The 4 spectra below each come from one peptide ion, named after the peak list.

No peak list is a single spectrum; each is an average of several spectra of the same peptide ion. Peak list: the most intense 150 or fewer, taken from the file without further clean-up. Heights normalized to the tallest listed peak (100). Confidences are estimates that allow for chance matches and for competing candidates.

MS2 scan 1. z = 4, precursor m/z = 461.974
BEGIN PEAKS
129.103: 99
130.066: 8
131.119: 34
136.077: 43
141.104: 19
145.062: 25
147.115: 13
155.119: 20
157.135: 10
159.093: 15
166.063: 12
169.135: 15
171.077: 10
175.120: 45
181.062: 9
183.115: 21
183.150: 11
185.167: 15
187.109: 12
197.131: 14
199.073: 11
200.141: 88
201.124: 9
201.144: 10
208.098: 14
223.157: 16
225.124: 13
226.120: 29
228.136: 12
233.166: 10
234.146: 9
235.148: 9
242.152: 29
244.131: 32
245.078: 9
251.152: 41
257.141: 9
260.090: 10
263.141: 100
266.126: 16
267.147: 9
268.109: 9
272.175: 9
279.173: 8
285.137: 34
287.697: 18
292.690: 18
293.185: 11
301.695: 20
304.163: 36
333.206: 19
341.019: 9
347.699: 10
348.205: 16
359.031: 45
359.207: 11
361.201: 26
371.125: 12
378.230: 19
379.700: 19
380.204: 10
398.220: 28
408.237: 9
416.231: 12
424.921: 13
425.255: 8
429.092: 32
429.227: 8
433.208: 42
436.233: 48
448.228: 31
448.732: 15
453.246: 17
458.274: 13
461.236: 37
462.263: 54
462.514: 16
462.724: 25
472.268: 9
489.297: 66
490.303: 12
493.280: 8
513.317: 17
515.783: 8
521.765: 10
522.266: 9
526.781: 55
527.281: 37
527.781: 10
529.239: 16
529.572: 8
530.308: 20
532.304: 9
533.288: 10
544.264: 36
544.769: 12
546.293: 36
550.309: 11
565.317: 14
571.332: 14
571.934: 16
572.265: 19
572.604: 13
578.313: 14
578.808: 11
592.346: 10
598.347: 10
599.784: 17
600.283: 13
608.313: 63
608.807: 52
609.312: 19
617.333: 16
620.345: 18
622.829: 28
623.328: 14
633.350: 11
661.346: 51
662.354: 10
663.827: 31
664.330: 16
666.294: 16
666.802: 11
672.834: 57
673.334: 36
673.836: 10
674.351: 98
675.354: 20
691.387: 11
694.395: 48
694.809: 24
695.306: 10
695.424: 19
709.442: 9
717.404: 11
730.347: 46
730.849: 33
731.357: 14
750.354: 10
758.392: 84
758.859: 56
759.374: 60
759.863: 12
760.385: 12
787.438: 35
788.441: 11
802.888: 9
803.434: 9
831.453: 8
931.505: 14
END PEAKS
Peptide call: LQSGDEYFREMWRK, 99%
Chemical formula: C82H121N23O24S
Protein's organism: Escherichia coli
Interpreted peaks: 129.103: y1-H2O | 136.077: immonium Y | 147.115: y1 | 159.093: immonium W | 225.124: b2-NH3 | 242.152: b2 | 260.090: int. SGD | 453.246: y6++ | 472.268: y3-NH3 | 489.297: y3 | 490.303: y3 iso1 | 526.781: y7++ | 527.281: y7++ iso1 | 527.781: y7++ iso2 | 608.313: y8++ | 608.807: y8++ iso1 | 609.312: y8++ iso2 | 663.827: y9-H2O++ | 664.330: y9-H2O++ iso1 | 672.834: y9++ | 673.334: y9++ iso1 | 673.836: y9++ iso2 | 730.347: y10++ | 730.849: y10++ iso1 | 731.357: y10++ iso2 | 750.354: y11-NH3++ | 758.859: y11++

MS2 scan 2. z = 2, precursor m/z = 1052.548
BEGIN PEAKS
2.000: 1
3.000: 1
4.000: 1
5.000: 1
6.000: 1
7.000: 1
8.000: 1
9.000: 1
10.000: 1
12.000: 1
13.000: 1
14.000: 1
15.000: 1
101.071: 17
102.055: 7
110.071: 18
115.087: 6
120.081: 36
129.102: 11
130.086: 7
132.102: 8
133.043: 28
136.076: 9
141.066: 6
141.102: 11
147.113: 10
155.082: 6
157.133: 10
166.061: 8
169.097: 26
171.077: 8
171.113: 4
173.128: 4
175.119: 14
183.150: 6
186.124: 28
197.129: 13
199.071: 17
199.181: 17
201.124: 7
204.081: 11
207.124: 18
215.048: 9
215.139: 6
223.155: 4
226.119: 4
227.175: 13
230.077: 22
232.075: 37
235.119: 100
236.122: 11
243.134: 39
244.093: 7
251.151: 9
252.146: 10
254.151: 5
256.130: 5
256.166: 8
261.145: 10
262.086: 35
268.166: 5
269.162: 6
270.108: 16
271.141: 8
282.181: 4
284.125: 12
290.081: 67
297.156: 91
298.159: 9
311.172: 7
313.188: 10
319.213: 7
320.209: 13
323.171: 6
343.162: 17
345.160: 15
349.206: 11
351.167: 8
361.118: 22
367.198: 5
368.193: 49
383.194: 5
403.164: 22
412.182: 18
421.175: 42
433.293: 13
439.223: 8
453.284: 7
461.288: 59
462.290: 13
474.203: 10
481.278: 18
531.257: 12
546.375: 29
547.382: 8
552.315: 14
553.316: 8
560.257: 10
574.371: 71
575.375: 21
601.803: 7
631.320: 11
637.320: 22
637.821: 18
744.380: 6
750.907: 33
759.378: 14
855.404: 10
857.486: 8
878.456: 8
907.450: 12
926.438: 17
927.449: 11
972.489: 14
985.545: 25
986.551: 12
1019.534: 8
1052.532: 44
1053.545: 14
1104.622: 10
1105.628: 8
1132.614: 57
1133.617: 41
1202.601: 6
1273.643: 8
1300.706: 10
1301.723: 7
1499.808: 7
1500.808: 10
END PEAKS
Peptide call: LLPHIPADQFPAQALAC[Carbamidomethyl]EL, 99%
Chemical formula: C96H150N24O27S
Protein's organism: Escherichia coli
Interpreted peaks: 101.071: immonium Q | 102.055: immonium E | 110.071: immonium H | 120.081: immonium F | 132.102: y1 | 133.043: immonium C(cam) | 199.181: a2 | 227.175: b2 | 243.134: y2-H2O | 256.166: int. ALA | 261.145: y2 | 271.141: int. AQA | 282.181: int. IPA | 284.125: int. PAD | 297.156: int. PAQ | 298.159: int. PAQ iso1 | 313.188: int. QAL | 345.160: int. LAC[Carbamidomethyl] | 361.118: int. AC[Carbamidomethyl]E | 368.193: int. PAQA | 403.164: y3-H2O | 412.182: int. PADQ | 421.175: y3 | 433.293: a4 | 461.288: b4 | 462.290: b4 iso1 | 474.203: y4-H2O | 481.278: int. PAQAL | 546.375: a5 | 547.382: a5 iso1 | 552.315: int. PAQALA | 553.316: int. PAQALA iso1 | 574.371: b5 | 575.375: b5 iso1 | 631.320: int. PHIPAD | 857.486: b8 | 972.489: y9 | 985.545: b9 | 986.551: b9 iso1 | 1104.622: a10 | 1105.628: a10 iso1 | 1132.614: b10 | 1133.617: b10 iso1 | 1300.706: b12 | 1301.723: b12 iso1 | 1499.808: b14 | 1500.808: b14 iso1

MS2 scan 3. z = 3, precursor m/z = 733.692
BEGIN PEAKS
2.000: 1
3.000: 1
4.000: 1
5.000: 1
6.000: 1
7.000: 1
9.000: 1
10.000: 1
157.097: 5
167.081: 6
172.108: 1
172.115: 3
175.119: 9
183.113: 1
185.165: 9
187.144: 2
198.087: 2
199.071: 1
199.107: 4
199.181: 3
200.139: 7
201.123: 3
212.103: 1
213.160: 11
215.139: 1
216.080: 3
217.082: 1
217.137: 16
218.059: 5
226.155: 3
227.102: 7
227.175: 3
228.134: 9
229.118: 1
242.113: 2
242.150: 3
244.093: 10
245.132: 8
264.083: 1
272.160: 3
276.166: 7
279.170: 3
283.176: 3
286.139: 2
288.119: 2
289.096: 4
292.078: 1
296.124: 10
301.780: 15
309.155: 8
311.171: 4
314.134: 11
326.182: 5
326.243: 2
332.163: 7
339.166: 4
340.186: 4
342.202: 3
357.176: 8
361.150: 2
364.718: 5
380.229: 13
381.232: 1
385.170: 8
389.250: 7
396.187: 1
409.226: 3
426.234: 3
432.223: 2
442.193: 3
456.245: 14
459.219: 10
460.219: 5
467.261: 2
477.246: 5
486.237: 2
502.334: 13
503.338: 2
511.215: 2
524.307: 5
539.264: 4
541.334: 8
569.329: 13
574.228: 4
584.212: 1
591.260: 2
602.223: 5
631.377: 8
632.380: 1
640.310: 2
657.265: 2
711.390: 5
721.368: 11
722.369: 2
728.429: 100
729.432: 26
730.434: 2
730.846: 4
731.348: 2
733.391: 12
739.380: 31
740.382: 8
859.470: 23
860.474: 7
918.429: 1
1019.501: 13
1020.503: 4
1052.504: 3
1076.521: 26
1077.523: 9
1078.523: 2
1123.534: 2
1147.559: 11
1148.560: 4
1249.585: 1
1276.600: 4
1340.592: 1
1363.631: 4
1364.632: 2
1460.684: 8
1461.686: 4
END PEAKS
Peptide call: MLSPGPGVPSEAGC[Carbamidomethyl]MPELLTR, 99%
Chemical formula: C93H155N25O30S3
Protein's organism: Escherichia coli
Interpreted peaks: 157.097: int. GV | 175.119: y1 | 183.113: int. LS-H2O | 187.144: int. LT-CO | 199.071: int. SE-H2O | 199.107: int. PE-CO | 199.181: int. LL-CO | 201.123: int. LS | 212.103: int. GPG | 215.139: int. LT | 217.082: int. SE | 217.137: a2 | 218.059: int. GC[Carbamidomethyl] | 227.102: int. PE | 227.175: int. LL | 242.113: int. SPG | 245.132: b2 | 264.083: int. C[Carbamidomethyl]M-CO | 276.166: y2 | 288.119: int. SEA | 289.096: int. AGC[Carbamidomethyl] | 292.078: int. C[Carbamidomethyl]M | 296.124: int. PSE-H2O | 309.155: int. PGPG | 311.171: int. GPGV | 314.134: int. PSE | 332.163: b3 | 339.166: int. SPGP | 340.186: int. PEL | 364.718: y6++ | 385.170: int. PSEA | 389.250: y3 | 442.193: int. PSEAG | 486.237: b5 | 502.334: y4 | 503.338: y4 iso1 | 602.223: int. PSEAGC[Carbamidomethyl] | 631.377: y5 | 632.380: y5 iso1 | 640.310: b7 | 711.390: a8 | 721.368: b8-H2O | 722.369: b8-H2O iso1 | 728.429: y6 | 729.432: y6 iso1 | 730.434: y6 iso2 | 730.846: y13++ | 731.348: y13++ iso1 | 739.380: b8 | 740.382: b8 iso1 | 859.470: y7 | 860.474: y7 iso1 | 1019.501: y8 | 1020.503: y8 iso1 | 1052.504: b11 | 1076.521: y9 | 1077.523: y9 iso1 | 1078.523: y9 iso2 | 1123.534: b12 | 1147.559: y10 | 1148.560: y10 iso1 | 1276.600: y11 | 1340.592: b14 | 1363.631: y12 | 1364.632: y12 iso1 | 1460.684: y13 | 1461.686: y13 iso1

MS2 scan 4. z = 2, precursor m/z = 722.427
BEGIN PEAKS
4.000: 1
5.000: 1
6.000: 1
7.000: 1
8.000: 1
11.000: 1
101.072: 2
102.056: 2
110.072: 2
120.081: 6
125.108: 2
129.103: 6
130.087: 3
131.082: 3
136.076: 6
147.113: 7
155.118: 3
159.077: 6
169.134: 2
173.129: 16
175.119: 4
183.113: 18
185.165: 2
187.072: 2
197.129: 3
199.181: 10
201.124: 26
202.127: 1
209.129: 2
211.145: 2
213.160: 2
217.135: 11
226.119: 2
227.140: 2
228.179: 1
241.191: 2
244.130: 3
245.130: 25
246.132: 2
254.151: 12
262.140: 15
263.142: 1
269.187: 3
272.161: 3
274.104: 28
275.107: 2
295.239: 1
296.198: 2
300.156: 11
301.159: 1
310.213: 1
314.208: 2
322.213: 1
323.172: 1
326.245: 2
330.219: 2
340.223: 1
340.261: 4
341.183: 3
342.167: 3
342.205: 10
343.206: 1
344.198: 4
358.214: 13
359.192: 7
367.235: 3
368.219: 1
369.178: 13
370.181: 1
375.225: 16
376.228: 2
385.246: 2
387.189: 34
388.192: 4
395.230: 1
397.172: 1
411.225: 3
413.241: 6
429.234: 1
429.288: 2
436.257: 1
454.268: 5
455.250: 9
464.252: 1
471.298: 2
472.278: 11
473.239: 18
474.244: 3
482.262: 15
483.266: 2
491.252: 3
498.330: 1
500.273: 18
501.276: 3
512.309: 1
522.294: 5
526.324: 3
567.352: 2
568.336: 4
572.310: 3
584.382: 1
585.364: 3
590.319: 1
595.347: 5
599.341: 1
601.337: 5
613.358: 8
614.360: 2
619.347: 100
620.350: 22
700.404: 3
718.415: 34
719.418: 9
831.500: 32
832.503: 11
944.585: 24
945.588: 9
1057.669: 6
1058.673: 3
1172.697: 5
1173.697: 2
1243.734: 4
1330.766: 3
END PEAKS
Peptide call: LSADLLIVPFIDK, 99%
Chemical formula: C69H114N14O19
Interpreted peaks: 120.081: immonium F | 129.103: y1-H2O | 130.087: y1-NH3 | 131.082: int. SA-CO | 147.113: y1 | 159.077: int. SA | 169.134: int. VP-CO | 173.129: a2 | 183.113: b2-H2O | 185.165: int. IV-CO | 187.072: int. AD | 197.129: int. VP | 201.124: b2 | 202.127: b2 iso1 | 213.160: int. IV | 217.135: int. PF-CO | 244.130: y2-H2O | 245.130: int. PF | 246.132: int. PF iso1 | 254.151: b3-H2O | 262.140: y2 | 263.142: y2 iso1 | 272.161: b3 | 274.104: int. SAD | 275.107: int. SAD iso1 | 300.156: int. ADL | 301.159: int. ADL iso1 | 310.213: int. IVP | 326.245: int. LIV | 340.261: int. LLI | 342.205: int. DLL | 343.206: int. DLL iso1 | 344.198: int. VPF | 358.214: int. PFI | 359.192: a4 | 369.178: b4-H2O | 370.181: b4-H2O iso1 | 375.225: y3 | 376.228: y3 iso1 | 387.189: b4 | 388.192: b4 iso1 | 413.241: int. ADLL | 472.278: a5 | 473.239: int. PFID | 474.244: int. PFID iso1 | 482.262: b5-H2O | 483.266: b5-H2O iso1 | 500.273: b5 | 501.276: b5 iso1 | 522.294: y4 | 585.364: a6 | 595.347: b6-H2O | 601.337: y5-H2O | 613.358: b6 | 614.360: b6 iso1 | 619.347: y5 | 620.350: y5 iso1 | 700.404: y6-H2O | 718.415: y6 | 719.418: y6 iso1 | 831.500: y7 | 832.503: y7 iso1 | 944.585: y8 | 945.588: y8 iso1 | 1057.669: y9 | 1058.673: y9 iso1 | 1172.697: y10 | 1173.697: y10 iso1 | 1243.734: y11 | 1330.766: y12

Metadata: The sample comes from Escherichia coli. Fragmentation mode: HCD.